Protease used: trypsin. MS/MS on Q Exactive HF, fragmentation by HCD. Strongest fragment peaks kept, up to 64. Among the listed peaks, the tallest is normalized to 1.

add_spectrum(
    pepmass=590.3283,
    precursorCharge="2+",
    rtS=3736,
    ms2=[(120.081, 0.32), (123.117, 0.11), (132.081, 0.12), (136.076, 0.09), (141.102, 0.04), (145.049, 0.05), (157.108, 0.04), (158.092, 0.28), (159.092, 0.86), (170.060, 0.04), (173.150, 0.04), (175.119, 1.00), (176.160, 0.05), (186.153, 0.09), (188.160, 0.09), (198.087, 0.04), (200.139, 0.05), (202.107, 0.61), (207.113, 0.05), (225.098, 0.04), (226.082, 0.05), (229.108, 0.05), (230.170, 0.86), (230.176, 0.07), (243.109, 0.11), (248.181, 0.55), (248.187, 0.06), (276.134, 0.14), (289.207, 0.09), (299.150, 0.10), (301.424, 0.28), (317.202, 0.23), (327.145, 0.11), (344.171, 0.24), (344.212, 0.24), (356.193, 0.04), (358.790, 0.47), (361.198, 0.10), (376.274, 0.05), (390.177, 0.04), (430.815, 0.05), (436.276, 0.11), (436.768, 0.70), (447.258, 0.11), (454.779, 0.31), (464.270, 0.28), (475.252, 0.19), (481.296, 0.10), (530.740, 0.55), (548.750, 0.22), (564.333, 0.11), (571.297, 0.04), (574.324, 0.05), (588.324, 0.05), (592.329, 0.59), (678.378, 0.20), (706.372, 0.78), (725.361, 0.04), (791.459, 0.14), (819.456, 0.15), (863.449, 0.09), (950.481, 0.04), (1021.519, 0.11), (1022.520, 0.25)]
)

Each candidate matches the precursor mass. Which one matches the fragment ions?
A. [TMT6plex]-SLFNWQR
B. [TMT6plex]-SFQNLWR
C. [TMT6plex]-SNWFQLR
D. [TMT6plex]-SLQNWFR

Candidate B, [TMT6plex]-SFQNLWR.

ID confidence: 0.99
Fragment ions: 120.081 [F immonium]; 157.108 [y1-H2O+]; 158.092 [y1-NH3+]; 159.092 [W immonium]; 175.119 [y1+]; 230.170 [cleaved tag]; 243.109 [internal QN]; 276.134 [internal FQ]; 289.207 [a1+]; 317.202 [b1+]; 344.171 [y2-NH3+]; 356.193 [internal QNL]; 361.198 [y2+]; 390.177 [internal FQN]; 436.276 [a2+]; 464.270 [b2+]; 564.333 [a3+]; 571.297 [y4-NH3+]; 574.324 [b3-H2O+]; 588.324 [y4+]; 592.329 [b3+]; 678.378 [a4+]; 706.372 [b4+]; 791.459 [a5+]; 819.456 [b5+]; 863.449 [y6+]